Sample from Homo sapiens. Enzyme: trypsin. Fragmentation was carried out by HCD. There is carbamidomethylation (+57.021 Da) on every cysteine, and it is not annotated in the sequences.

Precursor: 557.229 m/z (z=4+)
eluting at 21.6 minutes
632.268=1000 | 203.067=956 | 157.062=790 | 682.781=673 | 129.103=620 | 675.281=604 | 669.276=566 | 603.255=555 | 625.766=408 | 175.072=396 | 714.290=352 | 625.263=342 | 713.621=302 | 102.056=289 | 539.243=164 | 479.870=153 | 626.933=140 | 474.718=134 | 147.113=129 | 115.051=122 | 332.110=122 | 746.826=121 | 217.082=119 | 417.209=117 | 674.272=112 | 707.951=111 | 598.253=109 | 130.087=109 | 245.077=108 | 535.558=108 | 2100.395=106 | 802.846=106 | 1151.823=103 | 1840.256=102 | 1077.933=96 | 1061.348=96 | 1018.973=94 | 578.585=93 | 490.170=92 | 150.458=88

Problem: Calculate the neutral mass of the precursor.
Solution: 2224.887 Da. Working: subtract the proton mass 1.00728 from the m/z, then multiply by 4.

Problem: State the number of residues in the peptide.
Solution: 20 residues long.

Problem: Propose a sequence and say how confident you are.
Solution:
  SDESGEEKN[Deamidated]GDEDCQRGGQK (near certain, 99%)

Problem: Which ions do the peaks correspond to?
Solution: 632.27: y17^3 | 203.07: b2 | 682.78: y12^2 | 129.10: y1-18 | 675.28: y18^3 | 603.26: y16^3 | 625.77: y11^2 M+1 | 175.07: a2 | 625.26: y11^2 | 713.62: y19^3 | 102.06: immonium E | 539.24: y9^2 | 474.72: y8^2 | 147.11: y1 | 115.05: internal GG | 332.11: b3 | 746.83: y13^2 | 217.08: internal ES | 417.21: y7^2 | 674.27: y12-17^2 | 130.09: y1-17 | 245.08: internal DE | 802.85: y14-17^2

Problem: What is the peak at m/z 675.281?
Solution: m/z 675.281 is y18^3: the last 18 residues (ESGEEKNGDEDCQRGGQK), charge 3+.

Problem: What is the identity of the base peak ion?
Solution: The signal at m/z 632.268 corresponds to y17^3, namely the last 17 residues (SGEEKNGDEDCQRGGQK), charge 3+.

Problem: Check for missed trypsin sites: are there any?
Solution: 2 missed: after K8 and R16.